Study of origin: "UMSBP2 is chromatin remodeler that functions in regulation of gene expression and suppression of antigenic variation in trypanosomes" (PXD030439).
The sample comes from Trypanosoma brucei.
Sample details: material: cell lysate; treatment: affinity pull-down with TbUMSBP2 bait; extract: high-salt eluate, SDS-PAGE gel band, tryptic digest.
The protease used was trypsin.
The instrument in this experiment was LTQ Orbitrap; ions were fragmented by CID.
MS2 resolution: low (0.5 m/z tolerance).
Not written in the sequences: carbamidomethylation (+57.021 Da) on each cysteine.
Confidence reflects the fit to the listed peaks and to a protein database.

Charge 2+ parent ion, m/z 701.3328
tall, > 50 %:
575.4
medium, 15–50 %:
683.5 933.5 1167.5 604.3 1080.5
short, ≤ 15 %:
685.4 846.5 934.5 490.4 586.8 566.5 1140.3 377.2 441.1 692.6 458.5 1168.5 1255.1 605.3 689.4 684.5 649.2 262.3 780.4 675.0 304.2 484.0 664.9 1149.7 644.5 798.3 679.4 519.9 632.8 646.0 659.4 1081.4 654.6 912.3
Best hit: FSSFSELNLDDK [99%]
Modified residues: none; Formula: C62H92N14O23; Calculated mass: 1400.6460 Da; Precursor mass error: +3.6 ppm; Cleavages seen: 9 of 11; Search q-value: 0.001; Organism: Trypanosoma brucei; Neutral mass: 1400.651 Da
Peak assignments:
m/z 262.3: y2
m/z 377.2: y3
m/z 490.4: y4
m/z 604.3: y5
m/z 846.5: y7
m/z 933.5: y8
m/z 1080.5: y9
m/z 1167.5: y10
m/z 685.4: b6
m/z 798.3: b7
m/z 912.3: b8
m/z 1149.7: y10-H2O
m/z 575.4: y10-H2O++
m/z 304.2: b3-H2O
m/z 780.4: b7-H2O
m/z 441.1: a4
m/z 692.6: p-H2O++
m/z 605.3: y5 isotope
m/z 934.5: y8 isotope
m/z 1081.4: y9 isotope
m/z 1168.5: y10 isotope